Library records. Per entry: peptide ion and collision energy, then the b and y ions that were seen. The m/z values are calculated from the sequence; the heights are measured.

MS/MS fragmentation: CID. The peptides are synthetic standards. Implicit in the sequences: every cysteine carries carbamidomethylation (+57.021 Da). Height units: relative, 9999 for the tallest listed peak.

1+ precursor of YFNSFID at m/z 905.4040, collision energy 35
772.37 9999 [b6], 659.28 7499 [b5], 425.18 1400 [b3], 512.21 1300 [b4], 311.14 700 [b2]
595.27 700 [y5], 481.23 200 [y4], 742.34 200 [y6]

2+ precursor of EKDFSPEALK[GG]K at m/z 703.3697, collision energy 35
799.47 9999 [y6], 886.50 6401 [y7], 1148.59 4199 [y9], 1033.57 3798 [y8], 502.33 3300 [y3]
638.85 2500 [y10++], 904.40 2400 [b8], 573.37 2300 [y4], 389.25 1800 [y2], 1259.63 1300 [b10]
574.80 1200 [y9++], 630.32 1200 [b10++], 607.27 1100 [b5], 373.17 1000 [b3], 1017.49 900 [b9]
520.24 800 [b4], 833.37 600 [b7], 258.14 400 [b2], 452.71 300 [b8++], 400.24 200 [y6++]
417.19 200 [b7++], 443.75 200 [y7++], 509.25 200 [b9++], 517.29 200 [y8++], 304.14 100 [b5++]

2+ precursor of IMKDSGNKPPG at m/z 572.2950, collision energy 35
450.23 9999 [y9++], 515.75 7924 [y10++], 874.45 6791 [b8], 270.14 6415 [y3], 771.36 5092 [y8]
899.46 2264 [y9], 488.25 2075 [b4], 656.34 2075 [y7], 534.78 1887 [b10++], 486.25 1321 [b9++]
512.28 1132 [y5], 971.50 1132 [b9], 173.09 755 [y2], 398.24 755 [y4], 437.73 755 [b8++]
746.35 755 [b7], 245.13 377 [b2], 373.23 377 [b3], 632.31 377 [b6]

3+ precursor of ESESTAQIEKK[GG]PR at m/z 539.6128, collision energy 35
592.84 9999 [y9++], 636.36 8300 [y10++], 506.80 3999 [y7++], 542.32 3100 [y8++], 272.17 1899 [y2]
700.88 1800 [y11++], 442.77 1700 [y6++], 386.23 1000 [y5++], 321.71 800 [y4++], 514.31 800 [y3]
642.40 600 [y4], 217.08 500 [b2], 771.45 400 [y5], 884.53 300 [y6], 744.39 200 [y12++]
175.12 100 [y1]